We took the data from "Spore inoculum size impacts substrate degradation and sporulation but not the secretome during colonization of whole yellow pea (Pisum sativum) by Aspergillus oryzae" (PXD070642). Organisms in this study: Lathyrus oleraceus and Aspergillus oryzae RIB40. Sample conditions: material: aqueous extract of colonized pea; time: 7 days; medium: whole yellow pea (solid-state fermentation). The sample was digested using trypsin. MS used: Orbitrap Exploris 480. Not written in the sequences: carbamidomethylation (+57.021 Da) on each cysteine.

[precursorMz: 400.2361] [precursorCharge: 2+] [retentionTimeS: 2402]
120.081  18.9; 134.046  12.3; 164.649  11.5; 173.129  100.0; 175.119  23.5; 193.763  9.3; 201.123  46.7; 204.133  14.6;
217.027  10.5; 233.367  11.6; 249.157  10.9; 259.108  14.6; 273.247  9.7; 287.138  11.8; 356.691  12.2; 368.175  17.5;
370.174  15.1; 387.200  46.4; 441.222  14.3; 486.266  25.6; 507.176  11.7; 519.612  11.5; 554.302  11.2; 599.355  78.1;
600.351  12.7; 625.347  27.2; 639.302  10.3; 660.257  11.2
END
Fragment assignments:
173.129: a2
175.119: y1
201.123: b2
370.174: y3-NH3
387.200: y3
486.266: y4
599.355: y5
625.347: b6
Potential peptides:
* SLLVPDR (prob. 95%)
Elemental formula: C35H62N10O11 | Bonds covered: 4 of 6 | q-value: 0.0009 | Protein: DNA, SC012 (AO090012000809, Q2UBZ1) | Protein positions: 58-64 | Measured neutral mass: 798.458 Da | Termini: one end was not made by the enzyme